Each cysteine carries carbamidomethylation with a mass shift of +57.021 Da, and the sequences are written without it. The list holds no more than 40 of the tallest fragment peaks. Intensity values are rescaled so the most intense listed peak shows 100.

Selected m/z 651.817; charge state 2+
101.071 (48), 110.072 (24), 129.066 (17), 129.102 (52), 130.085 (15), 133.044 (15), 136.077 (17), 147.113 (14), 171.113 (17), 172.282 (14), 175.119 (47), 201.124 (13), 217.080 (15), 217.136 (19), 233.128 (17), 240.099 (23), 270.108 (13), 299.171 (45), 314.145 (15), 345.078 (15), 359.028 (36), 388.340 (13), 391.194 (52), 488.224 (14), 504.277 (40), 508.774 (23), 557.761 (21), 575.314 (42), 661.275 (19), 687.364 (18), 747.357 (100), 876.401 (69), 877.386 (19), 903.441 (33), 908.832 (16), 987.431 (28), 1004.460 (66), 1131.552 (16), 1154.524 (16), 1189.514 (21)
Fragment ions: imm. Q at 101.071, b2 at 171.113, y1 at 175.119, int. IS at 201.124, int. SE at 217.080, b3 at 299.171, int. GQQ at 314.145, y3 at 391.194, y4 at 504.277, y10-H2O^2+ at 557.761, y5 at 575.314, y7 at 747.357, y8 at 876.401, y9-NH3 at 987.431, y9 at 1004.460
Putative peptide: IGQQEGDAISER (confidence 99%)
Mods: none
Elemental formula: C52H87N17O22
Theoretical neutral mass: 1301.6212 Da
Explained intensity: 55%
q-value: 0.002
Protein: LINE-1 type transposase domain-containing protein 1 (L1td1, Q587J6)

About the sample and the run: Derived from Mus musculus. The sample: strain: E14 mouse embryonic stem cells; material: cell lysate; genotype: stable expression of human PADI4; extract: cyclic peptide pull-down. Peptides were generated by digestion with trypsin. Acquisition: HCD on Q Exactive.